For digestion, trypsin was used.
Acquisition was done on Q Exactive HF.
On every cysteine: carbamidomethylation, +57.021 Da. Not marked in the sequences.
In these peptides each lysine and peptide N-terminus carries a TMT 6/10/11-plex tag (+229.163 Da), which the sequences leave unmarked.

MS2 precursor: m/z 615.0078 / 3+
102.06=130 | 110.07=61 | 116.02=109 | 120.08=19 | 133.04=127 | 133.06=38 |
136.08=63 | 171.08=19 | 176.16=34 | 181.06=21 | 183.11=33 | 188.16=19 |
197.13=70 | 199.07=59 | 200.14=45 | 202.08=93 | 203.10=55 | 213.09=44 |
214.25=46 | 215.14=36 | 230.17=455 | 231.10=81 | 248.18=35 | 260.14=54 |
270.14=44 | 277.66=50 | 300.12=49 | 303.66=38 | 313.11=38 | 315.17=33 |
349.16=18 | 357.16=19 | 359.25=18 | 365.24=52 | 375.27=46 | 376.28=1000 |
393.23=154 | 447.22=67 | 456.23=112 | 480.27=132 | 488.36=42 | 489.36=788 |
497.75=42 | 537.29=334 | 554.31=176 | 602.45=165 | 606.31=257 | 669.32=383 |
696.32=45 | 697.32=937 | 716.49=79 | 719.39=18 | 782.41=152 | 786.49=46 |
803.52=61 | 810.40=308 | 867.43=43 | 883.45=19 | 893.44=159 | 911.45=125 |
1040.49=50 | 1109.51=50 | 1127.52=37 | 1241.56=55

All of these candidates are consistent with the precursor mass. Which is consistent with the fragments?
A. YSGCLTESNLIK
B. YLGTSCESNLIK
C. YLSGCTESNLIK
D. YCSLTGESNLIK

YSGCLTESNLIK, listed as A.

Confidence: very strong
Fragment annotation:
* 102.06 = Imm-E
* 133.04 = Imm-C(cam)
* 136.08 = Imm-Y
* 197.13 = internal LT-H2O
* 202.08 = internal SN
* 203.10 = internal TE-CO
* 213.09 = internal TE-H2O
* 215.14 = internal LT
* 230.17 = tag ion
* 231.10 = internal TE
* 315.17 = internal SNL
* 359.25 = y1-NH3
* 365.24 = a1
* 376.28 = y1
* 393.23 = b1
* 480.27 = b2
* 489.36 = y2
* 537.29 = b3
* 602.45 = y3
* 669.32 = a4
* 697.32 = b4
* 716.49 = y4
* 782.41 = a5
* 786.49 = y5-NH3
* 803.52 = y5
* 810.40 = b5
* 883.45 = a6
* 893.44 = b6-H2O
* 911.45 = b6
* 1040.49 = b7
* 1109.51 = b8-H2O
* 1127.52 = b8
* 1241.56 = b9